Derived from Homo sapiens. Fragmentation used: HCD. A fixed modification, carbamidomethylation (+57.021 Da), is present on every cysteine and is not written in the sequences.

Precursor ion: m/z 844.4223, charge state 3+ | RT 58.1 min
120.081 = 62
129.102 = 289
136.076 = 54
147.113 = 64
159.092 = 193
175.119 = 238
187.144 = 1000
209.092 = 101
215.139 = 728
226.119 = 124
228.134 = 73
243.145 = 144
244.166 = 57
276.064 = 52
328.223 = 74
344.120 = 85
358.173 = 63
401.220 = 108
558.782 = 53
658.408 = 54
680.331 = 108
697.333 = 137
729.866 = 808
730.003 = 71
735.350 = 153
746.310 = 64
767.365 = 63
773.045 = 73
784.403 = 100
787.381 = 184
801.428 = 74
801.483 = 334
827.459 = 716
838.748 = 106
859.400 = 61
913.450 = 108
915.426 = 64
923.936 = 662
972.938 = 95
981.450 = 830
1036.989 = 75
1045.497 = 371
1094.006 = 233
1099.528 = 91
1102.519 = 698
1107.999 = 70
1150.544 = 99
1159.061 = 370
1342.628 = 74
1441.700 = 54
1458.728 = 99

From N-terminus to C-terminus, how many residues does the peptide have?
Number of residues: 21.

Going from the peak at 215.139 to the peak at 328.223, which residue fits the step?
A difference of 113.084 is observed; it matches leucine or isoleucine (L/I), residue mass 113.084.

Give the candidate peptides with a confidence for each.
TLINKDCIDVGWWEGELNGRR
Estimated confidence: 0.99

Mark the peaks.
a(2) at 187.144 | y(16)^2+ at 981.450 | y(12)^2+ at 729.866 | b(2) at 215.139 | y(18)^2+ at 1102.519 | y(15)^2+ at 923.936 | y(17)^2+ at 1045.497 | y(19)^2+ at 1159.061 | y(1) at 175.119 | y(18)-NH3^2+ at 1094.006 | immonium W at 159.092 | y(13)^2+ at 787.381 | y(18)^3+ at 735.350 | int(NK) at 243.145 | y(11)^2+ at 680.331 | y(8)-NH3 at 913.450 | y(7)^2+ at 401.220 | precursor-NH3^3+ at 838.748 | y(7)-NH3 at 784.403 | y(12) at 1458.728 | y(19)-NH3^2+ at 1150.544 | y(16)-NH3^2+ at 972.938 | y(9)-NH3 at 1099.528 | y(17)-NH3^2+ at 1036.989 | y(7) at 801.428 | y(11)-NH3 at 1342.628 | b(3) at 328.223 | int(IN) at 228.134 | y(19)^3+ at 773.045 | y(15)-NH3^2+ at 915.426 | int(NKD) at 358.173 | y(12)-NH3 at 1441.700 | y(9)^2+ at 558.782 | int(DC) at 276.064